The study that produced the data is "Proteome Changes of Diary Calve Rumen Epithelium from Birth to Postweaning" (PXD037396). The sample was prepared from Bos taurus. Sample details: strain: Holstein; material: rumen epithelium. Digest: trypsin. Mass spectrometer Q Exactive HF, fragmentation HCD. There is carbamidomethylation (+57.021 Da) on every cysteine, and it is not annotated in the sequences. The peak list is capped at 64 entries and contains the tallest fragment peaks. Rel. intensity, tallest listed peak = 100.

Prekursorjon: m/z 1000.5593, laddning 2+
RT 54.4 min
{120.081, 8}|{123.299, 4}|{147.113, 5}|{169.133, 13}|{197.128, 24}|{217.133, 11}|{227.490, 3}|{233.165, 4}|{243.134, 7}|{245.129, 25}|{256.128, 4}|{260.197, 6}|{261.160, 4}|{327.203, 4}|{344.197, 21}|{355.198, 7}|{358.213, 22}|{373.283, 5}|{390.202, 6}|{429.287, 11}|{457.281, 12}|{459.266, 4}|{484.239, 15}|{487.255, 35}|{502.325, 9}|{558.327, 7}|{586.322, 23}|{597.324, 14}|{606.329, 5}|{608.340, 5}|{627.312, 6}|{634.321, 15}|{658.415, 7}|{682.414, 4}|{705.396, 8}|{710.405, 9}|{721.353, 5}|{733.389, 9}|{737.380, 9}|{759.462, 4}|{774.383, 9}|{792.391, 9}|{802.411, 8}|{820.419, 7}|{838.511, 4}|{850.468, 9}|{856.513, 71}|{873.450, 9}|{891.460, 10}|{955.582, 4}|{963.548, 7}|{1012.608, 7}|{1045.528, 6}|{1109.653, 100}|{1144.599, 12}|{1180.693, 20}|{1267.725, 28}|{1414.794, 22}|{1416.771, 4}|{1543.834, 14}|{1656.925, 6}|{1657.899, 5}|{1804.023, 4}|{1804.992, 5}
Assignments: y1 (147.11) | y2 (260.20) | y3 (373.28) | y4 (502.33) | y6 (658.42) | y7 (759.46) | y8 (856.51) | y9 (955.58) | y10 (1012.61) | y11 (1109.65) | y12 (1180.69) | y13 (1267.73) | y14 (1414.79) | y15 (1543.83) | y16 (1656.93) | b2 (197.13) | b3 (344.20) | b4 (457.28) | b5 (586.32) | b6 (733.39) | b7 (820.42) | b8 (891.46) | b10 (1045.53) | b11 (1144.60) | y8-H2O (838.51) | b7-H2O (802.41) | b8-H2O (873.45) | a2 (169.13) | a4 (429.29) | a5 (558.33) | a6 (705.40) | internal PF-CO (217.13) | internal FL-CO (233.17) | internal LE (243.13) | internal PF (245.13) | internal SAP (256.13) | internal FL (261.16) | internal GVPT (355.20) | internal PFL (358.21) | internal FLE (390.20) | internal PTGVE (484.24) | internal PFLE (487.26) | internal PTGVEL (597.32) | internal PFLEF (634.32) | internal PFLEFS (721.35) | Imm-F (120.08)
Suggested sequence: VPFLEFSAPGVPTGVELLK
Certainty: high
Other candidates: none
Molecular formula: C96H150N20O26 | Calculated monoisotopic mass: 1999.1030 Da | Error: +0.5 ppm | Share of listed intensity explained: 86% | Cleavages seen: 16 of 18 | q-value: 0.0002 | From protein: Sulfotransferase 1A1 (SULT1A1, P50227) | Residues the ladder does not order: V1-P2, G14-V15